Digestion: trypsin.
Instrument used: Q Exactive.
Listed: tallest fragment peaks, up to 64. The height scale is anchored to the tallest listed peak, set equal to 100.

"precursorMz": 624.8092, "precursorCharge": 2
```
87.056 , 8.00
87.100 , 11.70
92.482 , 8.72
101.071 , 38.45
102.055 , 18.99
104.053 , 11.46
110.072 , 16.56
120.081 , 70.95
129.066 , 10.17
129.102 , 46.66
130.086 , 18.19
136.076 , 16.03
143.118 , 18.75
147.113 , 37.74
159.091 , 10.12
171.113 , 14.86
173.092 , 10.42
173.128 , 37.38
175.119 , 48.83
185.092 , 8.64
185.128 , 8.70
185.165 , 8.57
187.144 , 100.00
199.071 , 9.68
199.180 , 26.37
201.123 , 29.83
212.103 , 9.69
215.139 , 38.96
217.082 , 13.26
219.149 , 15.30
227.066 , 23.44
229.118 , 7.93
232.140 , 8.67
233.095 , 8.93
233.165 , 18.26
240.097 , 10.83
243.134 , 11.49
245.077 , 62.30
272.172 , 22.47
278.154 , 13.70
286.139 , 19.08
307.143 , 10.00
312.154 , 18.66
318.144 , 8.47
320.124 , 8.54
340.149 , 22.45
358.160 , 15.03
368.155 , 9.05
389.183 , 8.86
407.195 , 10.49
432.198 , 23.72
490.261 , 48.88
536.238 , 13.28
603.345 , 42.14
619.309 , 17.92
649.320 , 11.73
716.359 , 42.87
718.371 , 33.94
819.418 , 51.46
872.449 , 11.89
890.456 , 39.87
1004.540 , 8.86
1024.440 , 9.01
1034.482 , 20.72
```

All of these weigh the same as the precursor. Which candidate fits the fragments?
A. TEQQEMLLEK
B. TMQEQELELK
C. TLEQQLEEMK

Option C.

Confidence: probable, 95%
Matched peaks:
imm Q	101.071
imm E	102.055
imm M	104.053
y1-18	129.102
y1-17	130.086
y1	147.113
a2	187.144
b2	215.139
y2	278.154
y3-18	389.183
y3	407.195
y4	536.238
y5	649.320
y8	1034.482
Likely interfering peptide: EDIATDISLDR/2 at m/z 624.31, with y1 175.119, b2 245.077, b3 358.160, y4 490.261, y5 603.345, y6 718.371, y7 819.418, y8 890.456